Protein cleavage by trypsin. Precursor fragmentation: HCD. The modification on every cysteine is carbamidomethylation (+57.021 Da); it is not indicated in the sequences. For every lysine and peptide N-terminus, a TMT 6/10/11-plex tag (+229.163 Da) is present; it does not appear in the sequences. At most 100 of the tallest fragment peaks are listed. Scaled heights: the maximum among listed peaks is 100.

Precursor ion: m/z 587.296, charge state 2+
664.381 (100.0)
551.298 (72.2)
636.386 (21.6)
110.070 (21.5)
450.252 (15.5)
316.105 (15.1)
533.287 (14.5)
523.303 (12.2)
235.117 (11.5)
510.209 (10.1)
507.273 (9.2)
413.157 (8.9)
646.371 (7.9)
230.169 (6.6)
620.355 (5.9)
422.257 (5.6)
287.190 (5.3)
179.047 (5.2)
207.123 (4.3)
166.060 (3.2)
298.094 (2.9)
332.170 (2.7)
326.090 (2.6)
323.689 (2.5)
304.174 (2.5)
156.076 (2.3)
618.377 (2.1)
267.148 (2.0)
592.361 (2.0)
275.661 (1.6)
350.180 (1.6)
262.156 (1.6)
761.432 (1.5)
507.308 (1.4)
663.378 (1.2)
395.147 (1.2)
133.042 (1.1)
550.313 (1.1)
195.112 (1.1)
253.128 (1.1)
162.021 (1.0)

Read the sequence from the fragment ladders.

With a charge of 2+, the precursor at m/z 587.296 amounts to 1172.577 Da as a neutral molecule.

y ions read from the C-terminal end; the starting point is water plus a proton (19.018):
y1 179.047: +160.029 = C(+57.02)
y2 316.105: +137.058 = H
y3 413.157: +97.052 = P
y4 510.209: +97.052 = P
Step from the last y ion to MH+: 663.38 = a gap that this step does not resolve

b ions read from the N-terminal end; the starting point is a proton (1.007):
b1 287.190: +286.183 = G with the terminal +229.16
b2 450.252: +163.062 = Y
b3 551.298: +101.046 = T
b4 664.381: +113.083 = L/I
b5 761.432: +97.051 = P
The last b ion falls 394.14 short of MH+ minus water, which corresponds to a gap that this step does not resolve

The match is GYTLPPHC (calculated mass 1172.585 Da). Caveat: nothing in these steps tells L from I.

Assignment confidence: 99%
Peak labels:
179.047 y1
316.105 y2
413.157 y3
510.209 y4
287.190 b1
450.252 b2
551.298 b3
664.381 b4
761.432 b5
298.094 y2-H2O
395.147 y3-H2O
533.287 b3-H2O
646.371 b4-H2O
422.257 a2
523.303 a3
636.386 a4
195.112 int(PP)
207.123 int(PH-CO)
235.117 int(PH)
332.170 int(PPH)
110.070 H immonium
133.042 C(cam) immonium
230.169 intact tag